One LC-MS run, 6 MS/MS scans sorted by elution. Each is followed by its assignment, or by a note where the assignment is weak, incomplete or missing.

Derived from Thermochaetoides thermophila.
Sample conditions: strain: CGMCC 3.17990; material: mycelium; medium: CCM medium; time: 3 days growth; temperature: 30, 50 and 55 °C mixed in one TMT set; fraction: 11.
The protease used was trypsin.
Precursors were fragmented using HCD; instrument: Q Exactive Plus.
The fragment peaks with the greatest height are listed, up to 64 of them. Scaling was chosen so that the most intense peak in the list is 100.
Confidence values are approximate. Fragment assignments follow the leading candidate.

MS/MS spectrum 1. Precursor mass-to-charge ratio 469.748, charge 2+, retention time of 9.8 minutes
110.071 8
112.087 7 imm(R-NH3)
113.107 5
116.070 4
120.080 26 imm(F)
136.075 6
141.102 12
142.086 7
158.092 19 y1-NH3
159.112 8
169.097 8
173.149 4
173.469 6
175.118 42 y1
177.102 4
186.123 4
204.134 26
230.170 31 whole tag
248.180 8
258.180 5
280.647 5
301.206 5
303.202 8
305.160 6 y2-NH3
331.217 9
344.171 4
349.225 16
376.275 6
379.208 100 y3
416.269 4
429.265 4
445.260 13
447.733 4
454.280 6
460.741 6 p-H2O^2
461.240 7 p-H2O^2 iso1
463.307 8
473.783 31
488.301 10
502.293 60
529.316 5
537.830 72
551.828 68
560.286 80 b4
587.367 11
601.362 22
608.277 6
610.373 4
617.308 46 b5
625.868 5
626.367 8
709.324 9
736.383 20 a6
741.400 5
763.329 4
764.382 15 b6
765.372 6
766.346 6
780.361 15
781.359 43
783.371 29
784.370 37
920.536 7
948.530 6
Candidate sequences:
  (+229.16)-SEGGGFR, 0.55

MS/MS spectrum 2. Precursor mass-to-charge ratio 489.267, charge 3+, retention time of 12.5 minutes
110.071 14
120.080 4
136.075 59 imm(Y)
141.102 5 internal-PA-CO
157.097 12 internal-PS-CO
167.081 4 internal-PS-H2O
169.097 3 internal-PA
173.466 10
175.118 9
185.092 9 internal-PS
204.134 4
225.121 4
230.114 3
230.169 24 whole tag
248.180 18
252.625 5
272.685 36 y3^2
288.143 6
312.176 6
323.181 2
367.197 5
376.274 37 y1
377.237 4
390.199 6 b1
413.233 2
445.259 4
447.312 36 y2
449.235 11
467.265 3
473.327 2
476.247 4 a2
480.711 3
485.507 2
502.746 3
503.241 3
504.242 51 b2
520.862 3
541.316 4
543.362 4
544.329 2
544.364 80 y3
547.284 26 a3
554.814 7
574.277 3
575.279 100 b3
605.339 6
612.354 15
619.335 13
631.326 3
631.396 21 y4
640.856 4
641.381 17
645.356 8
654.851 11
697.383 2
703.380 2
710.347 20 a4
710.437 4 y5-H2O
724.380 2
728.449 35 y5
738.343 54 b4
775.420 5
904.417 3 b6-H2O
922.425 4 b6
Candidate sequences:
  (+229.16)-C(+57.02)NAYPSPAK(+229.16), 0.99
Share of listed intensity explained: 72% | Protein: lytic cellulose monooxygenase (C4-dehydrogenating) (CTHT_0022130, G0S408) | Position in protein: 57-65 | Organism: Chaetomium thermophilum

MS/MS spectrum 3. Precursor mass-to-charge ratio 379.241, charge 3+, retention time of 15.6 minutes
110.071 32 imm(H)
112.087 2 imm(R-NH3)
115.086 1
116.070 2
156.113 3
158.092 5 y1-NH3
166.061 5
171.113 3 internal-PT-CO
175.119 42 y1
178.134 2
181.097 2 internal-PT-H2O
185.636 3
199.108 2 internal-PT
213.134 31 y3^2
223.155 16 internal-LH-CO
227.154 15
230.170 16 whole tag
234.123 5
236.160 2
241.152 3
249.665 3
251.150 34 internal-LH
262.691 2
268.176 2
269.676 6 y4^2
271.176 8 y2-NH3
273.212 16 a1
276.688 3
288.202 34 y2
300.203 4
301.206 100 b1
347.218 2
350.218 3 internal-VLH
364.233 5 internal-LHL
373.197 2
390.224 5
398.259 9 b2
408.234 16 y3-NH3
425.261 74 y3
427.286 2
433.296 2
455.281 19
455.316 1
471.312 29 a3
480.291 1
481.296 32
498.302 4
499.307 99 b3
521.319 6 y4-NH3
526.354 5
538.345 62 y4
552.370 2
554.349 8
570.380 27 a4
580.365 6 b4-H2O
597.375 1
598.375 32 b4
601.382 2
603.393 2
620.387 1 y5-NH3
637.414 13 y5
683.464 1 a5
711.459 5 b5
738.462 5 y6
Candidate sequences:
  (+229.16)-APTVLHLR, 0.99
Share of listed intensity explained: 84% | Protein: Saccharopine dehydrogenase [NAD(+), L-lysine-forming] (CTHT_0060440, G0SF14) | Position in protein: 2-9 | Organism: Chaetomium thermophilum

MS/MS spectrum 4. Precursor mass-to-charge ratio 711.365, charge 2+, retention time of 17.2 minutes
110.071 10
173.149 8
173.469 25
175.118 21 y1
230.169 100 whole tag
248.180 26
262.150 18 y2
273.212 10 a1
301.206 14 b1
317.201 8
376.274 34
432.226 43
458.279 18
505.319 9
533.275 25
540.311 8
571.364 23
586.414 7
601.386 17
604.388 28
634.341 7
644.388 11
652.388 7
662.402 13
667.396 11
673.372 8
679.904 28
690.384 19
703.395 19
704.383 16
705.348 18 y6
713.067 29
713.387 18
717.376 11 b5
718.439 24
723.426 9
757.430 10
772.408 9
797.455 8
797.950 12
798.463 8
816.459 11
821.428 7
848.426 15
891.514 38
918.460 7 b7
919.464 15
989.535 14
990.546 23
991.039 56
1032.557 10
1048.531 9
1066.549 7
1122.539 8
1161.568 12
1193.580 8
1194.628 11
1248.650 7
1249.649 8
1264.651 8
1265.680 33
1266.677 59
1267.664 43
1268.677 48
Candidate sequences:
  (+229.16)-AMLGDSNLESR, 0.90
Share of listed intensity explained: 16% | Protein: Nicotinate-nucleotide pyrophosphorylase [carboxylating] (CTHT_0014810, G0S1U1) | Position in protein: 488-498 | Organism: Chaetomium thermophilum

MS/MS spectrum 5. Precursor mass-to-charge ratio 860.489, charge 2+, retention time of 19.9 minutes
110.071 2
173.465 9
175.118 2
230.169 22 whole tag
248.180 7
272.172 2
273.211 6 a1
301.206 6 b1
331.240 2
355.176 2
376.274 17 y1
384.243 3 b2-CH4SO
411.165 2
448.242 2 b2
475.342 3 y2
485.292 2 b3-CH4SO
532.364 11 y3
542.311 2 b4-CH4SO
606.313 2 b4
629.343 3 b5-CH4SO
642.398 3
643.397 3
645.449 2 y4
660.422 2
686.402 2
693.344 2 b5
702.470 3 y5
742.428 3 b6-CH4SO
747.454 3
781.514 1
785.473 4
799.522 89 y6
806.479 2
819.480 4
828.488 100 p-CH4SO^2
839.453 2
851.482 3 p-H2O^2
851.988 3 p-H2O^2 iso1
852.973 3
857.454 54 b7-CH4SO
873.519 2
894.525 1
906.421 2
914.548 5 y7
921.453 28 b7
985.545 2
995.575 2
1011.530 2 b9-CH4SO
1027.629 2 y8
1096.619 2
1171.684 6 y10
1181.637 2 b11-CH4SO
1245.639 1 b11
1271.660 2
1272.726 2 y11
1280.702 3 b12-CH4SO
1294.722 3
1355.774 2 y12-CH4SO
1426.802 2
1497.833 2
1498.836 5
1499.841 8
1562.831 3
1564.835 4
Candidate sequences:
  (+229.16)-AM(+15.99)TGSLDPGLGVK(+229.16), 0.99
Share of listed intensity explained: 81% | Protein: Aminopeptidase-like protein (CTHT_0065300, G0SG74) | Position in protein: 489-501 | Organism: Chaetomium thermophilum

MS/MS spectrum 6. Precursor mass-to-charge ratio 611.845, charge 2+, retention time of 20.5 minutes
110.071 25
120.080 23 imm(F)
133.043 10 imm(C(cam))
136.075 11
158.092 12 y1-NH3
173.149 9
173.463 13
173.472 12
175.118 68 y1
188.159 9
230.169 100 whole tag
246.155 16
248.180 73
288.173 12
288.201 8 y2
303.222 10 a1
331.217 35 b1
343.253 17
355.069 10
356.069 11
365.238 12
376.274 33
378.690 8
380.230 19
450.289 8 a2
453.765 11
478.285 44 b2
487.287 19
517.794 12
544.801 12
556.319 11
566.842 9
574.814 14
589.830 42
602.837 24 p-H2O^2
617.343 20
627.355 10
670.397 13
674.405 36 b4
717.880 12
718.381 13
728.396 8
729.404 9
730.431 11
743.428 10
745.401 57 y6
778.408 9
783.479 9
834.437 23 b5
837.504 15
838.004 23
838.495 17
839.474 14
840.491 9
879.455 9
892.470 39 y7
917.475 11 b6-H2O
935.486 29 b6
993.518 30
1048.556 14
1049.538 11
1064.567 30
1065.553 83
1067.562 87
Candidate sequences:
  (+229.16)-TFPVC(+57.02)TIR, 0.99
Share of listed intensity explained: 38% | Protein: Ubiquitin-activating enzyme-like protein (CTHT_0001750, G0RZ54) | Position in protein: 192-199 | Organism: Chaetomium thermophilum